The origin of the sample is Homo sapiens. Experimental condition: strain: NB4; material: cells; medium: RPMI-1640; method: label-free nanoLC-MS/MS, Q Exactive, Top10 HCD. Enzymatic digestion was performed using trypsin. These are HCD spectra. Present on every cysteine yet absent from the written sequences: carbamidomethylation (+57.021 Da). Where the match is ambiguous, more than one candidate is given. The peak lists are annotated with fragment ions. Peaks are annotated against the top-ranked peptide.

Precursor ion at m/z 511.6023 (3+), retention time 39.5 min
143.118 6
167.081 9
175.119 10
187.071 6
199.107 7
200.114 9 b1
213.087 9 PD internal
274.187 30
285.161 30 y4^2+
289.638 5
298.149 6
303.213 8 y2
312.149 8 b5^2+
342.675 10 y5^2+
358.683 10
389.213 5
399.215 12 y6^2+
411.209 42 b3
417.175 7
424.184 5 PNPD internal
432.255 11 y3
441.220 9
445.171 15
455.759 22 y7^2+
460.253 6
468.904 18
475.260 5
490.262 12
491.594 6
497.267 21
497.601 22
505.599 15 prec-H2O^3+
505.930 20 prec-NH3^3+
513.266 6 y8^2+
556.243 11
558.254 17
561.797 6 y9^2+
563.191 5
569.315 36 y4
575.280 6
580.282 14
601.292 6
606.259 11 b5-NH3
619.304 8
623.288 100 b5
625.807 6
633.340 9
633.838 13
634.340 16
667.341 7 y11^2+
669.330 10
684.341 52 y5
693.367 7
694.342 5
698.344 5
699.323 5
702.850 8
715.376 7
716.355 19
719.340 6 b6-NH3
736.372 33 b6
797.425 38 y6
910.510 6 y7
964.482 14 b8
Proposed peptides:
1. [Carbamyl]-RPNPDILDHERK (prob. 0.99)
Modified residues: carbamylation on the N-terminus
Elemental formula: C64H105N23O21
Cleavages seen: 9 of 11
Measured neutral mass: 1531.785 Da